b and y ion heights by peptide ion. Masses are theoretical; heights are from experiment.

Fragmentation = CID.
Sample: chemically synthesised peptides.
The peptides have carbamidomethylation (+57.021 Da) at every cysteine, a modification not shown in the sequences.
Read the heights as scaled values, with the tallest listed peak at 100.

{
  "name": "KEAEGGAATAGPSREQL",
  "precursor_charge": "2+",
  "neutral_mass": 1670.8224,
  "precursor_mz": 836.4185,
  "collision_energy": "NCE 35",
  "ions": [[786.410,100,"y7"],[1214.612,76,"y13"],[958.495,71,"y9"],[1029.532,65,"y10"],[857.448,62,"y8"],[770.871,58,"b16²⁺"],[1414.692,38,"y15"],[729.389,37,"y6"],[886.427,32,"b10"],[706.842,27,"b15²⁺"],[1157.591,25,"y12"],[714.342,25,"b8"],[815.389,24,"b9"],[1343.655,21,"y14"],[1100.569,21,"y11"],[643.305,20,"b7"],[1543.735,16,"y16"],[943.448,14,"b11"],[772.371,11,"y16²⁺"],[642.321,10,"b14²⁺"],[458.225,9,"b4"],[545.304,7,"y4"],[1283.634,6,"b14"],[1412.676,5,"b15"],[329.182,5,"b3"],[515.246,4,"b5"],[515.270,4,"y10²⁺"],[632.336,4,"y5"],[258.145,4,"b2"],[707.850,4,"y15²⁺"],[572.267,3,"b6"],[1127.533,3,"b13"],[408.198,2,"b9²⁺"],[1040.501,2,"b12"],[579.299,2,"y12²⁺"],[607.810,2,"y13²⁺"],[429.227,1,"y8²⁺"],[672.331,1,"y14²⁺"],[520.754,1,"b12²⁺"],[389.203,1,"y3"],[564.270,1,"b13²⁺"],[260.160,1,"y2"],[472.228,1,"b11²⁺"]]
}

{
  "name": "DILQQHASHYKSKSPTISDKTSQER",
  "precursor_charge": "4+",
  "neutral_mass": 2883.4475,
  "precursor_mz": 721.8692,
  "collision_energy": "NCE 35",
  "ions": [[693.687,100,"y18³⁺"],[782.402,71,"y14²⁺"],[620.300,67,"y5"],[848.425,41,"y22³⁺"],[846.450,38,"y15²⁺"],[806.416,38,"b7"],[661.336,36,"b11²⁺"],[805.739,35,"y21³⁺"],[713.027,30,"b19³⁺"],[1069.037,30,"b19²⁺"],[618.990,30,"y16³⁺"],[763.052,28,"y20³⁺"],[631.323,27,"y11²⁺"],[748.395,25,"y6"],[950.454,25,"y8"],[674.685,23,"b18³⁺"],[674.839,23,"y12²⁺"],[519.252,21,"y4"],[927.981,20,"y16²⁺"],[789.408,17,"b21³⁺"],[768.900,16,"b13²⁺"],[738.886,15,"y13²⁺"],[515.757,14,"b9²⁺"],[863.422,14,"y7"],[597.289,13,"b10²⁺"],[229.118,10,"b2"],[374.701,10,"y6²⁺"],[1261.638,8,"y11"],[1030.506,8,"b9"],[996.511,8,"y17²⁺"],[475.731,8,"y8²⁺"],[598.320,8,"b5"],[818.419,7,"b22³⁺"],[893.448,7,"b8"],[342.202,7,"b3"],[1011.524,7,"b18²⁺"],[812.416,7,"b14²⁺"],[735.378,6,"b6"],[432.215,6,"y7²⁺"],[432.220,6,"y3"],[1075.545,6,"y19²⁺"],[968.008,6,"b17²⁺"],[645.674,6,"b17³⁺"],[564.636,5,"y15³⁺"],[470.237,5,"b12³⁺"],[470.261,5,"b4"],[1063.538,5,"y9"],[1193.570,4,"b10"],[911.466,4,"b16²⁺"],[532.273,4,"y9²⁺"],[1144.075,4,"y20²⁺"],[1348.670,3,"y12"],[492.927,3,"y13³⁺"],[574.297,2,"b15³⁺"],[304.162,2,"y2"],[344.174,1,"b9³⁺"],[1164.585,1,"y10"],[355.184,1,"y9³⁺"],[310.654,1,"y5²⁺"],[521.937,1,"y14³⁺"],[1208.104,1,"y21²⁺"],[450.228,1,"y12³⁺"],[441.226,1,"b11³⁺"],[260.130,1,"y4²⁺"],[1133.085,1,"b20²⁺"],[1321.665,1,"b11"],[447.227,1,"b8²⁺"],[317.489,1,"y8³⁺"],[421.218,1,"y11³⁺"],[368.193,1,"b6²⁺"],[250.136,1,"y6³⁺"],[1536.792,1,"b13"],[1183.609,1,"b21²⁺"],[403.711,1,"b7²⁺"],[1476.765,1,"y13"],[1408.697,1,"b12"],[1272.134,1,"y22²⁺"],[1328.676,1,"y23²⁺"],[1563.797,1,"y14"],[1355.675,1,"b24²⁺"]]
}

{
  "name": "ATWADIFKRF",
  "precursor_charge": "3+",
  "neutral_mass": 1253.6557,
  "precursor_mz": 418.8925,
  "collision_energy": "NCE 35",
  "ions": [[541.793,100,"y8²⁺"],[413.235,39,"y6²⁺"],[173.092,8,"b2"],[448.753,7,"y7²⁺"],[597.351,6,"y4"],[592.317,5,"y9²⁺"],[355.721,3,"y5²⁺"],[166.086,1,"y1"],[545.235,1,"b5"],[545.296,1,"b9²⁺"],[322.187,1,"y2"],[299.179,1,"y4²⁺"],[467.245,1,"b8²⁺"],[450.282,1,"y3"],[359.171,1,"b3"],[825.462,1,"y6"],[430.208,1,"b4"]]
}

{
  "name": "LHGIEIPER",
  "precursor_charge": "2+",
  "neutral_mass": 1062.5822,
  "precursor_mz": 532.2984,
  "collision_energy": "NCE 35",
  "ions": [[813.446,100,"y7"],[475.756,45,"y8²⁺"],[251.150,43,"b2"],[643.341,20,"y5"],[514.298,14,"y4"],[401.214,11,"y3"],[663.382,10,"b6"],[308.172,9,"b3"],[421.256,8,"b4"],[756.425,8,"y6"],[550.298,6,"b5"],[889.478,3,"b8"],[175.119,2,"y1"],[304.162,1,"y2"],[950.505,1,"y8"],[760.435,1,"b7"],[445.243,1,"b8²⁺"],[211.132,1,"b4²⁺"],[275.653,1,"b5²⁺"],[322.174,1,"y5²⁺"],[257.653,1,"y4²⁺"],[407.227,1,"y7²⁺"],[332.195,1,"b6²⁺"]]
}

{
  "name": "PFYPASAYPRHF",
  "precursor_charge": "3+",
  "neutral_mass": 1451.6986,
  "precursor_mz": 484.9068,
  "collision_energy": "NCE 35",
  "ions": [[604.796,100,"y10²⁺"],[523.264,91,"y9²⁺"],[556.299,87,"y4"],[644.317,39,"b11²⁺"],[734.351,34,"b7"],[245.128,30,"b2"],[678.330,19,"y11²⁺"],[408.192,17,"b3"],[719.362,14,"y5"],[278.653,14,"y4²⁺"],[439.219,12,"y7²⁺"],[166.086,12,"y1"],[360.185,11,"y5²⁺"],[576.282,8,"b5"],[663.314,6,"b6"],[474.738,6,"y8²⁺"],[459.246,5,"y3"],[877.432,4,"y7"],[395.703,4,"y6²⁺"],[790.399,4,"y6"],[303.145,3,"y2"],[897.414,2,"b8"],[505.245,2,"b4"],[948.469,2,"y8"],[1045.521,2,"y9"],[230.127,1,"y3²⁺"],[1150.568,1,"b10"],[152.076,1,"y2²⁺"],[994.467,1,"b9"]]
}

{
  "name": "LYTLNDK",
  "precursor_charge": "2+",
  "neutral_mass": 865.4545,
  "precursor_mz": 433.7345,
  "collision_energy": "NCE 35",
  "ions": [[590.314,100,"y5"],[277.155,33,"b2"],[753.378,7,"y6"],[489.267,6,"y4"],[378.202,5,"b3"],[376.183,2,"y3"],[147.113,1,"y1"],[720.356,1,"b6"],[262.140,1,"y2"],[491.286,1,"b4"],[295.661,1,"y5²⁺"],[605.329,1,"b5"]]
}

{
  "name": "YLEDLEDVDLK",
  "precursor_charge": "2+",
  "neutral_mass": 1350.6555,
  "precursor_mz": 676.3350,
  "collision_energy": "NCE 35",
  "ions": [[1075.515,100,"y9"],[946.473,47,"y8"],[718.362,41,"y6"],[277.155,26,"b2"],[589.319,21,"y5"],[831.446,18,"y7"],[634.308,15,"b5"],[375.224,13,"y3"],[1092.473,13,"b9"],[521.224,12,"b4"],[977.446,10,"b8"],[406.197,9,"b3"],[763.351,9,"b6"],[260.197,8,"y2"],[474.292,8,"y4"],[878.378,6,"b7"],[1188.599,5,"y10"],[1205.557,5,"b10"],[594.803,3,"y10²⁺"],[538.261,2,"y9²⁺"],[416.227,1,"y7²⁺"],[295.163,1,"y5²⁺"]]
}

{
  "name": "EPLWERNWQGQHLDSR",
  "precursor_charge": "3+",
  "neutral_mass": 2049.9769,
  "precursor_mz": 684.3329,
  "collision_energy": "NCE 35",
  "ions": [[895.424,100,"b14²⁺"],[262.151,71,"y2"],[620.299,35,"b9²⁺"],[620.794,35,"y10²⁺"],[763.366,31,"y12²⁺"],[812.401,29,"y7"],[627.321,28,"y5"],[648.810,22,"b10²⁺"],[698.845,14,"y11²⁺"],[781.368,13,"b12²⁺"],[490.262,12,"y4"],[755.379,11,"y6"],[912.948,9,"y14²⁺"],[563.773,9,"y9²⁺"],[655.309,9,"b5"],[556.270,9,"b8²⁺"],[940.460,8,"y8"],[314.164,7,"y5²⁺"],[377.178,6,"y3"],[837.910,6,"b13²⁺"],[811.410,5,"b6"],[938.940,5,"b15²⁺"],[1239.591,5,"b9"],[925.453,4,"b7"],[526.266,4,"b4"],[712.839,4,"b11²⁺"],[961.474,4,"y15²⁺"],[470.733,4,"y8²⁺"],[227.103,3,"b2"],[1111.532,3,"b8"],[406.208,3,"b6²⁺"],[406.704,3,"y7²⁺"],[378.193,2,"y6²⁺"],[1240.582,2,"y10"],[1126.539,2,"y9"],[463.230,2,"b7²⁺"],[340.187,1,"b3"],[1424.671,1,"b11"],[1674.814,1,"b13"],[1296.612,1,"b10"]]
}

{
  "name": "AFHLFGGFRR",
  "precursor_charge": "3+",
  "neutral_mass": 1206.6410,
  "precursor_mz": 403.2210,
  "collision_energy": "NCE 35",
  "ions": [[495.275,100,"y8²⁺"],[426.746,57,"y7²⁺"],[370.204,21,"y6²⁺"],[356.172,15,"b3"],[568.809,7,"y9²⁺"],[219.113,6,"b2"],[469.256,4,"b4"],[296.669,3,"y5²⁺"],[175.119,3,"y1"],[517.272,2,"b9²⁺"],[268.159,1,"y4²⁺"],[478.288,1,"y3"],[592.331,1,"y5"],[616.324,1,"b5"],[739.400,1,"y6"],[439.221,1,"b8²⁺"],[673.346,1,"b6"],[337.176,1,"b6²⁺"],[535.310,1,"y4"],[308.666,1,"b5²⁺"],[235.132,1,"b4²⁺"],[166.114,1,"y2²⁺"],[852.484,1,"y7"],[730.367,1,"b7"],[877.436,1,"b8"]]
}

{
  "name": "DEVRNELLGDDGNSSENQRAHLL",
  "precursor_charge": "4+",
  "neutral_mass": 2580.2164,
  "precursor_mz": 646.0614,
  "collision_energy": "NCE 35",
  "ions": [[806.869,100,"y15²⁺"],[863.411,37,"y16²⁺"],[778.358,20,"y14²⁺"],[856.416,17,"b7"],[779.687,13,"b21³⁺"],[779.723,13,"y21³⁺"],[485.254,13,"b8²⁺"],[720.845,11,"y13²⁺"],[663.331,10,"y12²⁺"],[513.764,9,"b9²⁺"],[575.943,8,"y16³⁺"],[538.249,8,"y15³⁺"],[428.712,8,"b7²⁺"],[628.791,7,"b11²⁺"],[571.278,6,"b10²⁺"],[743.332,6,"b6"],[613.638,5,"y17³⁺"],[634.821,4,"y11²⁺"],[969.500,4,"b8"],[614.289,3,"b5"],[746.700,3,"y20³⁺"],[609.383,3,"y5"],[577.799,3,"y10²⁺"],[919.953,2,"y17²⁺"],[372.170,2,"b6²⁺"],[500.246,2,"b4"],[534.283,2,"y9²⁺"],[245.077,2,"b2"],[245.186,2,"y2"],[714.323,1,"b13²⁺"],[519.241,1,"y14³⁺"],[657.302,1,"b12²⁺"],[1026.521,1,"b9"],[453.282,1,"y4"],[737.442,1,"y6"],[817.381,1,"b22³⁺"],[865.877,1,"b16²⁺"],[801.356,1,"b15²⁺"],[344.145,1,"b3"],[851.485,1,"y7"],[426.246,1,"y7²⁺"],[822.737,1,"y22³⁺"],[656.652,1,"y18³⁺"],[710.321,1,"b19³⁺"],[369.224,1,"y6²⁺"],[385.535,1,"y10³⁺"],[227.145,1,"y4²⁺"],[284.500,1,"y7³⁺"],[382.245,1,"y3"],[694.666,1,"y19³⁺"],[980.527,1,"y8"],[1141.548,1,"b10"],[307.648,1,"b5²⁺"],[1041.496,1,"y19²⁺"],[1067.559,1,"y9"],[203.799,1,"y5³⁺"],[984.474,1,"y18²⁺"],[1119.547,1,"y20²⁺"],[1325.656,1,"y12"],[1256.575,1,"b11"],[1233.602,1,"y22²⁺"],[1225.568,1,"b22²⁺"]]
}

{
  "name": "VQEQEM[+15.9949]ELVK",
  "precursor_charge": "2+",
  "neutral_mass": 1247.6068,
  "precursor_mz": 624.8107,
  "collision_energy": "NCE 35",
  "ions": [[1021.487,100,"y8"],[892.444,34,"y7"],[228.134,27,"b2"],[1102.509,24,"b9"],[1003.440,23,"b8"],[764.386,22,"y6"],[635.343,13,"y5"],[357.177,11,"b3"],[488.308,8,"y4"],[246.181,6,"y2"],[359.265,5,"y3"],[485.235,4,"b4"],[890.356,4,"b7"],[761.313,3,"b6"],[614.278,3,"b5"],[446.726,1,"y7²⁺"],[1149.546,1,"y9"],[382.697,1,"y6²⁺"],[318.175,1,"y5²⁺"]]
}

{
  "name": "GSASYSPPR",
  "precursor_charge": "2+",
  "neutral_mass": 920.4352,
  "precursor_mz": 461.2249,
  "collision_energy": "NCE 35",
  "ions": [[456.257,100,"y4"],[369.224,92,"y3"],[619.320,56,"y5"],[553.225,41,"b6"],[706.352,35,"y6"],[389.198,28,"y7²⁺"],[303.130,20,"b4"],[777.389,6,"y7"],[272.172,4,"y2"],[216.098,3,"b3"],[353.680,3,"y6²⁺"],[175.119,2,"y1"],[310.164,2,"y5²⁺"],[432.714,2,"y8²⁺"],[650.278,2,"b7"],[747.331,2,"b8"],[466.193,1,"b5"],[145.061,1,"b2"]]
}

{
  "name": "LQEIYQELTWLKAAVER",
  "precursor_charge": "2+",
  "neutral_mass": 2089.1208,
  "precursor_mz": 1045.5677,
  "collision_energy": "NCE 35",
  "ions": [[1073.610,100,"y9"],[972.562,92,"y8"],[1186.694,89,"y10"],[786.483,79,"y7"],[1315.737,77,"y11"],[1606.859,77,"y13"],[1443.795,69,"y12"],[924.996,66,"y15²⁺"],[673.399,61,"y6"],[545.304,52,"y5"],[803.933,40,"y13²⁺"],[860.475,29,"y14²⁺"],[371.193,23,"b3"],[474.267,22,"y4"],[1017.525,22,"b8"],[1616.868,17,"b13"],[904.441,14,"b7"],[1417.736,12,"b11"],[1848.985,11,"y15"],[1304.652,10,"b10"],[775.398,10,"b6"],[484.277,9,"b4"],[989.026,9,"y16²⁺"],[403.230,9,"y3"],[1118.573,9,"b9"],[1687.905,8,"b14"],[647.340,8,"b5"],[1719.943,7,"y14"],[1916.016,5,"b16"],[722.401,5,"y12²⁺"],[1786.974,5,"b15"],[658.372,4,"y11²⁺"],[304.162,3,"y2"],[773.419,2,"b12²⁺"],[1545.831,2,"b12"],[844.456,1,"b14²⁺"],[958.512,1,"b16²⁺"],[537.309,1,"y9²⁺"]]
}

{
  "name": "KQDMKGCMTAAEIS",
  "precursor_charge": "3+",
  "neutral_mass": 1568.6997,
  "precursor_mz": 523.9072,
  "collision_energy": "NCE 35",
  "ions": [[732.836,100,"b13²⁺"],[676.294,89,"b12²⁺"],[611.773,5,"b11²⁺"],[219.134,4,"y2"],[503.228,3,"b4"],[576.254,2,"b10²⁺"],[721.310,1,"y13²⁺"],[722.339,1,"y7"],[348.177,1,"y3"],[657.280,1,"y12²⁺"],[372.188,1,"b3"],[591.298,1,"y6"],[419.214,1,"y4"],[540.735,1,"b9²⁺"],[599.767,1,"y11²⁺"],[631.323,1,"b5"],[848.375,1,"b7"],[688.345,1,"b6"],[424.691,1,"b7²⁺"],[257.161,1,"b2"],[316.165,1,"b5²⁺"],[252.118,1,"b4²⁺"],[344.676,1,"b6²⁺"],[979.416,1,"b8"],[882.370,1,"y8"],[1080.464,1,"b9"],[1222.538,1,"b11"],[939.391,1,"y9"]]
}